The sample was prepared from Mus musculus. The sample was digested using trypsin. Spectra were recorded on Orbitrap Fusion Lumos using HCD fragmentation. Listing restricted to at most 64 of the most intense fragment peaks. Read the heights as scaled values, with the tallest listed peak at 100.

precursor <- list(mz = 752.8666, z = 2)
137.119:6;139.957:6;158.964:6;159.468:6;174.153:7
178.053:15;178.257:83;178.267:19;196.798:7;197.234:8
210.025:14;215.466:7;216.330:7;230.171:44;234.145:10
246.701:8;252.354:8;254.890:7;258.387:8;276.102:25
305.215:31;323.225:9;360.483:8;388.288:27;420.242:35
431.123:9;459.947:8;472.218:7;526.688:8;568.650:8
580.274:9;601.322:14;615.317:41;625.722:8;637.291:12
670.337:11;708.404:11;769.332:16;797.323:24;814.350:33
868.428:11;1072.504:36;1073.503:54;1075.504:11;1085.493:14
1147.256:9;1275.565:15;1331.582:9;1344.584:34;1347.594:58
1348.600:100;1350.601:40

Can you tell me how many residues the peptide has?
A total of 7 residues.

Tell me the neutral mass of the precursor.
1503.719 Da, from (m/z − 1.00728) × 2.

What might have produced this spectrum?
(tmtpro)-DC(cam)GC(cam)K(tmtpro)PC(cam) (0.95)

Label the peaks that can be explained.
276.102: y2, 305.215: tag ion, 420.242: b1, 580.274: b2, 615.317: b5^2, 637.291: b3, 708.404: y3, 769.332: a4, 797.323: b4, 868.428: y4, 1085.493: y6